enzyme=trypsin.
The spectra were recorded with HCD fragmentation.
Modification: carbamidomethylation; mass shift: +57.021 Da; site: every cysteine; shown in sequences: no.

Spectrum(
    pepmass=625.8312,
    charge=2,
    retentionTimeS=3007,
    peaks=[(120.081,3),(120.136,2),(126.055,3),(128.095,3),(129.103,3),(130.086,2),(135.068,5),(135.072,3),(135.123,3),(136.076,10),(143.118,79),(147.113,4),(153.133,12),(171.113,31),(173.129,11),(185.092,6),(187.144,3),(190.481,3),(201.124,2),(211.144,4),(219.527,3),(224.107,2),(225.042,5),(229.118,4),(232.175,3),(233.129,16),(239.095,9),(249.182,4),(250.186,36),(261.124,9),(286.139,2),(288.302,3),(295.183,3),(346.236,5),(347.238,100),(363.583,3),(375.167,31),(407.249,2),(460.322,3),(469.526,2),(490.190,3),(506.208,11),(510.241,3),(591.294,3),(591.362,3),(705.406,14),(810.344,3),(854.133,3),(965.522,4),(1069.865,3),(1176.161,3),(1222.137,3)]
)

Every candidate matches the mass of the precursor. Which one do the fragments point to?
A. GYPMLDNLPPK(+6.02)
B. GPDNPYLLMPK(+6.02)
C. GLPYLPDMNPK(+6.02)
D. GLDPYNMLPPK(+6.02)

GLDPYNMLPPK(+6.02), listed as D. Matched b and y fragment ions: 4 for A, 2 for B, 3 for C and 9 for D.

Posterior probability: 0.99
Peaks accounted for: 347.238 -> y3, 143.118 -> a2, 250.186 -> y2, 171.113 -> b2, 375.167 -> internal PYN, 233.129 -> internal PY-CO, 705.406 -> y6, 153.133 -> y1, 506.208 -> internal PYNM, 136.076 -> immonium Y, 261.124 -> internal PY, 965.522 -> y8, 229.118 -> internal LD, 211.144 -> internal LP, 232.175 -> y2-H2O, 490.190 -> internal DPYN, 591.362 -> y5, 135.123 -> y1-H2O, 460.322 -> y4, 286.139 -> b3, 201.124 -> internal LD-CO